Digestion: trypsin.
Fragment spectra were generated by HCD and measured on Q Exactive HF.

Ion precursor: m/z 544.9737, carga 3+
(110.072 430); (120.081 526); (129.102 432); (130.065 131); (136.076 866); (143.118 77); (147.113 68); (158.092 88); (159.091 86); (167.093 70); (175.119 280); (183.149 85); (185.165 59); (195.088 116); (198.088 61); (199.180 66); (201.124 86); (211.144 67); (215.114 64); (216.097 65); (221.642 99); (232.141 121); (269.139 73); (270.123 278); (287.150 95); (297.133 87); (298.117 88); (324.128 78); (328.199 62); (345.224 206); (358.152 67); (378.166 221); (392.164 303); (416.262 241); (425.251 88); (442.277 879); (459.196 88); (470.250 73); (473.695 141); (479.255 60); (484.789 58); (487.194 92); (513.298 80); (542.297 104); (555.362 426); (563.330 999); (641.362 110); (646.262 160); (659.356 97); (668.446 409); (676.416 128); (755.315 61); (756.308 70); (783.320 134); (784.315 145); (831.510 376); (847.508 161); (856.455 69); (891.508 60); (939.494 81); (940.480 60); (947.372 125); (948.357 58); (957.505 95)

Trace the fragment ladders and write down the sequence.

The 3+ precursor ion, m/z 544.9737, has neutral mass 1631.899 Da.

Stepping through the y ions from the C-terminus, beginning from water plus a proton (19.018):
y1 175.119: +156.101 = R
y2 232.141: +57.022 = G
y3 345.224: +113.083 = L/I
y4 416.262: +71.038 = A
y5 563.330: +147.068 = F
y6 676.416: +113.086 = L/I
y8 891.508: +215.092 = a gap that may be N + T, or Q + S (this step gives no order)
Gap from the last y ion to MH+: 741.40 = an unresolved gap

b ions in order from the N-terminus, measured from a proton (1.007):
b? 542.297: +541.290 = an unresolved gap
b? 641.362: +99.065 = V
b? 856.455: +215.093 = a gap that may be N + T, or Q + S (this step gives no order)
b? 957.505: +101.050 = T

The complement of y 891.508 lies 101.04 from b 641.362: T
The complement of y 891.508 lies 114.05 from b 856.455: N

Together the steps give [gap 541.290]VTNTLFALGR, with each open stretch written as its mass. Leu and Ile weigh the same, so both are written L.

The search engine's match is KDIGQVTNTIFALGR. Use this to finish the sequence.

KDIGQ weighs 541.286, for the gap of 541.290.
Its calculated mass is 1631.900 Da, and the precursor gives 1631.899.

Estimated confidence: 99%
Peak identities:
y(1) +R: 175.119
y(2) +G: 232.141
y(3) +L: 345.224
y(4) +A: 416.262
y(5) +F: 563.330
y(6) +I: 676.416
y(8) +NT: 891.508
b(5): 542.297
b(6) +V: 641.362
b(8) +TN: 856.455
b(9) +T: 957.505
b(9)^2: 479.255
y(1)-NH3: 158.092
y(2)-NH3: 215.114
y(3)-NH3: 328.199
b(9)-H2O: 939.494
b(9)-NH3: 940.480
b(9)-H2O^2: 470.250
imm(F): 120.081